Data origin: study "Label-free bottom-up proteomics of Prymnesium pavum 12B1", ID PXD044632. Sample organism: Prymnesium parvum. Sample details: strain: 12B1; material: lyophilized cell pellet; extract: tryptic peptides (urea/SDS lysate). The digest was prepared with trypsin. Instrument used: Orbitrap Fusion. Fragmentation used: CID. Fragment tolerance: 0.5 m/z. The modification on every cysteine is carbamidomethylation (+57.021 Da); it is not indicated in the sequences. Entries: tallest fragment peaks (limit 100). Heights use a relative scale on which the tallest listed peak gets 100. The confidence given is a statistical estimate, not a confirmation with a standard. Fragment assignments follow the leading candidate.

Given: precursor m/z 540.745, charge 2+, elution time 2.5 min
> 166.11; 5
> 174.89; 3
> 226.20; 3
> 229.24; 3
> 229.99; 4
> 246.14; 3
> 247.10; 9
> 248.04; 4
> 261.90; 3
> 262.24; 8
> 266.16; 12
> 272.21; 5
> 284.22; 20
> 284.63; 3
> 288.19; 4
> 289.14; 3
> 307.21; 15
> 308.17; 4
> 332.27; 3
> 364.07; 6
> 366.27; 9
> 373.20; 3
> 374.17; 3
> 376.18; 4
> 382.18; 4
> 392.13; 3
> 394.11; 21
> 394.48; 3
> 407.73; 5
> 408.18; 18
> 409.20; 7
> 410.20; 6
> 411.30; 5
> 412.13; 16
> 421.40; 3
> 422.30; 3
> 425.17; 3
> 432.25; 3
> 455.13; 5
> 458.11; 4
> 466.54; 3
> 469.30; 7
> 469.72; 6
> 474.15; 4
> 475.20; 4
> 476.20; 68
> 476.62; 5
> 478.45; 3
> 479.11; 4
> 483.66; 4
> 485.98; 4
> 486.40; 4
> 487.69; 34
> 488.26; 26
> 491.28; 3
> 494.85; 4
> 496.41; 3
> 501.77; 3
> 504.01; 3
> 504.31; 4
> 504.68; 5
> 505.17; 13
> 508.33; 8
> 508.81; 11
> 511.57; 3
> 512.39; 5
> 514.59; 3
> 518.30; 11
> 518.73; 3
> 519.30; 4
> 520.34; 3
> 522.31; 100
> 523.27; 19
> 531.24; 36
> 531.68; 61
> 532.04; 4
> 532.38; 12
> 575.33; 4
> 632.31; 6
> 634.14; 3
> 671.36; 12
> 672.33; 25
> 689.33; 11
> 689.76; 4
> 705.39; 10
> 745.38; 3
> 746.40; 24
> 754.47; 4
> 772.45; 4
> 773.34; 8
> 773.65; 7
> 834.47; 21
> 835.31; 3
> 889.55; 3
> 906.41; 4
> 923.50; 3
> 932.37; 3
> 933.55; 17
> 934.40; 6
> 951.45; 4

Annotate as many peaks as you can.
505.17: y(4); 834.47: y(7); 247.10: b(2); 488.26: y(4)-NH3; 229.24: b(2)-H2O; 705.39: y(6) or b(6); 531.68: precursor-H2O++; 835.31: y(7) M+1

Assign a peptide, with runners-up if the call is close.
VM[Oxidation]EAEETQK
Assignment confidence: 98%

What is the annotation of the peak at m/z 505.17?
m/z 505.17 is labelled y(4), which refers to the last 4 residues (ETQK), charge 1+.

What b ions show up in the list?
b2.